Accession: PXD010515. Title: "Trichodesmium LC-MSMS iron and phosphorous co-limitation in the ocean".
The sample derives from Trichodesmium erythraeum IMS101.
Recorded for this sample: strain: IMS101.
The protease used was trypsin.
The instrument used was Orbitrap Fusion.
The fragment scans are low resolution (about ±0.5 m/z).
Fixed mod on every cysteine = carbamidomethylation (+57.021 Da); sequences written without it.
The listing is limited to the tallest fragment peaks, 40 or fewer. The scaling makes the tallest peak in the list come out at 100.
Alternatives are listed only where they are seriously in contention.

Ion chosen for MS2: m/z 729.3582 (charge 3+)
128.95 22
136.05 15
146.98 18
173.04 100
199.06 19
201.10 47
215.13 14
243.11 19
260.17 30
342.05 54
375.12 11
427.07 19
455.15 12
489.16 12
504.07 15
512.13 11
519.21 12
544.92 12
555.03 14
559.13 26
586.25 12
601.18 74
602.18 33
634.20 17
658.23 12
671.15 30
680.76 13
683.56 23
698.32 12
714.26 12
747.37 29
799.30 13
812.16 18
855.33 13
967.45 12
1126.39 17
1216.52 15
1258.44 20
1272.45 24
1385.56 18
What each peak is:
146.98  y1
260.17  y2
375.12  y3
504.07  y4
601.18  y5
714.26  y6
1258.44  y11
698.32  y12(2+)
201.10  b2
128.95  y1-18
243.11  y2-17
1126.39  y10-17
799.30  y14-18(2+)
173.04  a2
671.15  b12-18(2+) or b12-17(2+)
136.05  imm Y
602.18  y5 iso1
Best hit: SLLEQGYHDLDSNLPEDIK [99%]
PTMs: none
Formula: C95H148N24O35
Mass error: -0.5 ppm
Matched intensity: 54%
Bonds covered: 9 of 18
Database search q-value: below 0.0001
Organism: Trichodesmium erythraeum